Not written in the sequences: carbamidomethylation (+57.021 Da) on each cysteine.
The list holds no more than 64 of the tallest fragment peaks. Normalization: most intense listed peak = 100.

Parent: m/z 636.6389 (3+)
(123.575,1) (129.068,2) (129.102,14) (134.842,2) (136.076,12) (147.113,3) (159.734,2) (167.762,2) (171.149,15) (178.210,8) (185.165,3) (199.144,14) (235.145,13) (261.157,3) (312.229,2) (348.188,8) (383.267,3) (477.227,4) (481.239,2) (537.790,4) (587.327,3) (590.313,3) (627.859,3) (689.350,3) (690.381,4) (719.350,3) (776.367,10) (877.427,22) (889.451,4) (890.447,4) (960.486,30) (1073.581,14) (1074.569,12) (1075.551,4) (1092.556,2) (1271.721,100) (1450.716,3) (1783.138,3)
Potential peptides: {"VYKFDYNTGTELESNK": "90%"}
Assigned peaks: 129.102 -> y1-H2O | 136.076 -> imm(Y) | 147.113 -> y1 | 235.145 -> a2 | 261.157 -> y2 | 348.188 -> y3 | 477.227 -> y4 | 590.313 -> y5 | 719.350 -> y6 | 877.427 -> y8

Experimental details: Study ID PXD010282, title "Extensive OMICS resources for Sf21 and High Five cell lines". The study's record names Spodoptera frugiperda and Trichoplusia ni. The sample: strain: High Five; material: cells; extract: tryptic peptides, high pH reversed-phase prefractionated; method: MaxQuant Andromeda peak list, HCD FTMS. Proteolytic enzyme: trypsin. Where isotope peaks gave a fragment's charge, it was converted to its singly charged m/z.